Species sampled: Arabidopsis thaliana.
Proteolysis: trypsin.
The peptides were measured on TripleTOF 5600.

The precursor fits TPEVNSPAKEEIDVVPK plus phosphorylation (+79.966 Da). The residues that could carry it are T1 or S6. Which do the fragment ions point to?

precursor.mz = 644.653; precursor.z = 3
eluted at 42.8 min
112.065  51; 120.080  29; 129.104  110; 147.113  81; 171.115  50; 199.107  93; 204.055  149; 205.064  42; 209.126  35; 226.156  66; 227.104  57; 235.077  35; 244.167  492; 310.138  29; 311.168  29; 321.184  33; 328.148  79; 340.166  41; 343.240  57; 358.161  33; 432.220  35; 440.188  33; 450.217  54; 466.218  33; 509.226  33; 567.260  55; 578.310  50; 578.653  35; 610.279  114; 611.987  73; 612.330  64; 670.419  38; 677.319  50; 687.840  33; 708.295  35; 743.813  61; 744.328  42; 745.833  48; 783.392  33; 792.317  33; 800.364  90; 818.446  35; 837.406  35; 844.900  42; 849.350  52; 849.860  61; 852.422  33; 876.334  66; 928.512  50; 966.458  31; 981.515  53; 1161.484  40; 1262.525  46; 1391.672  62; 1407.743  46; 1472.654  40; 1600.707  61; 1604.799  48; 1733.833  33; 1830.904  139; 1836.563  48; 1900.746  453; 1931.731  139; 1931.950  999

It sits on S6: TPEVNS[+79.9663]PAKEEIDVVPK. A fit to b2 at 199.107, b3 at 328.148 and y16 at 1830.904 is obtained with S6 and not with T1.

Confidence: confident, 99%
Assignments: y1 = 147.113, y2 = 244.167, y3 = 343.240, y6 = 670.419, y8 = 928.512, y12 = 1391.672, y14 = 1604.799, y15 = 1733.833, y16 = 1830.904, b2 = 199.107, b3 = 328.148, b8 = 876.334, b11 = 1262.525, b13++ = 745.833, b15++ = 844.900, y1-H2O = 129.104, y2-H2O = 226.156, y12-NH3++ = 687.840, y13-H3PO4 = 1407.743, y15-H3PO4++ = 818.446, b3-H2O = 310.138, b6-H3PO4 = 610.279, b13-H2O = 1472.654, a2 = 171.115, p-H3PO4+++ = 611.987, p = 1931.950, int(EID) = 358.161